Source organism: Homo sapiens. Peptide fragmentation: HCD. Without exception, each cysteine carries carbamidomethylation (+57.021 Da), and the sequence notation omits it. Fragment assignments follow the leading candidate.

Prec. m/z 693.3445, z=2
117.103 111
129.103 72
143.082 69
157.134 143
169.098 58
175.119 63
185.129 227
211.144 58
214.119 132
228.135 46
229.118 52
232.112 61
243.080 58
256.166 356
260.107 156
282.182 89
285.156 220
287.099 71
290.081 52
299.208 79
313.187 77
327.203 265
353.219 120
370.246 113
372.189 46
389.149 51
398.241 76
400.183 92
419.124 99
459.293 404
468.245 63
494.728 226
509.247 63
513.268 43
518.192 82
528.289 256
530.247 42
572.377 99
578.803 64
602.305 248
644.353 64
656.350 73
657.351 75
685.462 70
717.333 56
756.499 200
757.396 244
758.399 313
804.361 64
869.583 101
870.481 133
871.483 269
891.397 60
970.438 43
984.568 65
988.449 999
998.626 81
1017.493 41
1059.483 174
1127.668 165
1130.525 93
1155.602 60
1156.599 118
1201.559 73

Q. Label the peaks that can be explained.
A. 175.119 [y1 +R], 602.305 [y5], 717.333 [y6 +N[+0.9840]], 804.361 [y7 +S], 891.397 [y8 +S], 988.449 [y9 +P], 494.728 [y9²⁺], 1059.483 [y10 +A], 530.247 [y10²⁺], 1130.525 [y11 +A], 1201.559 [y12 +A], 185.129 [b2 +AL], 256.166 [b3 +A], 327.203 [b4 +A], 398.241 [b5 +A], 970.438 [y9-H2O], 157.134 [a2], 299.208 [a4], 370.246 [a5], 214.119 [int(AAA)]

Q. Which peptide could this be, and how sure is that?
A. ALAAAPSSN[+0.9840]GSPWR [firm, 99%]
Likely also present: VCEEIAIIPSKK [z=2] - 260.107 [b2], 389.149 [b3], 459.293 [y4], 518.192 [b4], 572.377 [y5], 685.462 [y6], 756.499 [y7], 869.583 [y8], 998.626 [y9], 1127.668 [y10]